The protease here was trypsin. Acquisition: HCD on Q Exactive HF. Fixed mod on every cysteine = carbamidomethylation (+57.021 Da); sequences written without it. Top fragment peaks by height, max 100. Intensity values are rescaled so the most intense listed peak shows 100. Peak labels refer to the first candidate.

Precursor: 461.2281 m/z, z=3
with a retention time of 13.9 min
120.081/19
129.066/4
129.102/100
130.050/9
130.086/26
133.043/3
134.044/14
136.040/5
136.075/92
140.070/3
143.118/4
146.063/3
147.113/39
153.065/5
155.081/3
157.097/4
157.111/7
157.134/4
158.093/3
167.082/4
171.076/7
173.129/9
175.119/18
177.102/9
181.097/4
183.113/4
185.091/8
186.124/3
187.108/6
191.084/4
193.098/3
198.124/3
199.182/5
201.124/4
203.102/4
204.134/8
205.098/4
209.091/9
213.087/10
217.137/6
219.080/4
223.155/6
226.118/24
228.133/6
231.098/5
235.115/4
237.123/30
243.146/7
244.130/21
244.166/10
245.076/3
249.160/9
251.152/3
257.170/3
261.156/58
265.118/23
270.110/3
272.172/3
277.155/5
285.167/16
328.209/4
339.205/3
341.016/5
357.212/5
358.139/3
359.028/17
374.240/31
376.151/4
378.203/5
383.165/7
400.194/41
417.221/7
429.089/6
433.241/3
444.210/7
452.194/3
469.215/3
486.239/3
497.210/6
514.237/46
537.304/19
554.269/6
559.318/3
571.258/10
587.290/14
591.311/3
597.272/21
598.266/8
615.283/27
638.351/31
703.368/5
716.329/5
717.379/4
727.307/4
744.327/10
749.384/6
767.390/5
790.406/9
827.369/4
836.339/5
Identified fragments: 129.10 y(1)-H2O | 136.08 Y immonium | 261.16 y(2) | 514.24 b(4) | 400.19 b(3) | 147.11 y(1) | 638.35 y(5) | 374.24 y(3) | 237.12 TY-CO internal | 615.28 b(5) | 130.09 y(1)-NH3 | 265.12 TY internal | 597.27 b(5)-H2O | 244.13 y(2)-NH3 | 537.30 y(4) | 285.17 b(2) | 587.29 a(5) | 213.09 TE-H2O internal | 744.33 b(6) | 249.16 YL-CO internal | 383.17 b(3)-NH3 | 243.15 y(2)-H2O | 497.21 b(4)-NH3 | 228.13 LN internal | 749.38 y(6)-H2O | 716.33 a(6) | 357.21 y(3)-NH3 | 277.16 YL internal | 767.39 y(6) | 231.10 TE internal | 378.20 TYL internal | 203.10 TE-CO internal | 827.37 b(7)-H2O | 727.31 b(6)-NH3 | 257.17 a(2) | 486.24 a(4)
Rank 1: RQDNTETYLNK [confident, 99%]
Modifications: none
Monoisotopic mass: 1380.6634 Da
Precursor mass error: -0.6 ppm
Intensity explained: 66%
Cleavages seen: 9 of 10
Precursor neutral mass: 1380.662 Da
Order not fixed by the main ion series: R1-Q2